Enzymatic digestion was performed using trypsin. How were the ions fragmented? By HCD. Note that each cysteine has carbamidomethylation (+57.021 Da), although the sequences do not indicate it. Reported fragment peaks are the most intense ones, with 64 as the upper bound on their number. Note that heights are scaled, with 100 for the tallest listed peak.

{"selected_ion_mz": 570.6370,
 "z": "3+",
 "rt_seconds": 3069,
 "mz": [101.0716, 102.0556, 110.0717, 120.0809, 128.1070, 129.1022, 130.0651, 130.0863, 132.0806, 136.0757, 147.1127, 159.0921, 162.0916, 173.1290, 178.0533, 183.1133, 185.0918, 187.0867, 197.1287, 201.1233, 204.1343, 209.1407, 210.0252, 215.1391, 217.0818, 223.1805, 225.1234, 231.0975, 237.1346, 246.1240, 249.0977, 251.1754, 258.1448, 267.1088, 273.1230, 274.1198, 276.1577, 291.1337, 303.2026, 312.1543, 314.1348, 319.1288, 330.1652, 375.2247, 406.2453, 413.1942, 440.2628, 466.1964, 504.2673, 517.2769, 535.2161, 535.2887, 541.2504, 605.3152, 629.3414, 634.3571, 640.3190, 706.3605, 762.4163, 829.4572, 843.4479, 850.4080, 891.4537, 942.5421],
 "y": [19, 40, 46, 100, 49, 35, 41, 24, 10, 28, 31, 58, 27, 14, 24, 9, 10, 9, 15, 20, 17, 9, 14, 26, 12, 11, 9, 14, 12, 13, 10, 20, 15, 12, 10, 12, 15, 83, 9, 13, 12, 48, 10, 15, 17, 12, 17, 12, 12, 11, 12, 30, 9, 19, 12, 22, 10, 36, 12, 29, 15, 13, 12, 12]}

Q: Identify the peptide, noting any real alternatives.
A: [+42.0106]-LLHEVQELTTEVEK
Confidence: 99%

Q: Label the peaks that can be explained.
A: [(101.0716, "imm Q"), (102.0556, "imm E"), (110.0717, "imm H"), (128.1070, "a1"), (129.1022, "y1-H2O"), (130.0863, "y1-NH3"), (147.1127, "y1"), (251.1754, "b2-H2O"), (258.1448, "y2-H2O"), (276.1577, "y2"), (312.1543, "int. TEV-H2O"), (330.1652, "int. TEV"), (375.2247, "y3"), (406.2453, "b3"), (504.2673, "y4"), (517.2769, "b4-H2O"), (535.2887, "b4"), (605.3152, "y5"), (634.3571, "b5"), (706.3605, "y6"), (762.4163, "b6"), (891.4537, "b7")]

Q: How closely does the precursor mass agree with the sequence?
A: The calculated m/z comes out at 570.6367, for an error of +0.5 ppm.

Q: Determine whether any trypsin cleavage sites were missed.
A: Missed cleavages: none.